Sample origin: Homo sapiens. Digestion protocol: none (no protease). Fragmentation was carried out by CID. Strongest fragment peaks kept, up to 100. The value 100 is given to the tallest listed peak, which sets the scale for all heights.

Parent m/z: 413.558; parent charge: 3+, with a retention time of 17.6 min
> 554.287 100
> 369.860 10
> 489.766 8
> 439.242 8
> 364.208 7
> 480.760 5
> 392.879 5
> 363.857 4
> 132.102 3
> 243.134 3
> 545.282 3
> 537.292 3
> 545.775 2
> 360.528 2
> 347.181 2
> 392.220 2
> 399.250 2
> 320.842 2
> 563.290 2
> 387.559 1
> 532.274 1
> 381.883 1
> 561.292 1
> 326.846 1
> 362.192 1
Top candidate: REHNRLATEL (prob. 85%)
Mods: none | Chemical formula: C51H87N19O17 | Monoisotopic mass: 1237.6527 Da | Observed mass: 1237.652 Da
Peak assignments:
m/z 132.10: y1
m/z 362.19: y3
m/z 347.18: b5^2
m/z 439.24: b7^2
m/z 489.77: b8^2
m/z 554.29: b9^2
m/z 243.13: y2-H2O
m/z 480.76: b8-H2O^2
m/z 545.28: b9-H2O^2
m/z 545.78: b9-NH3^2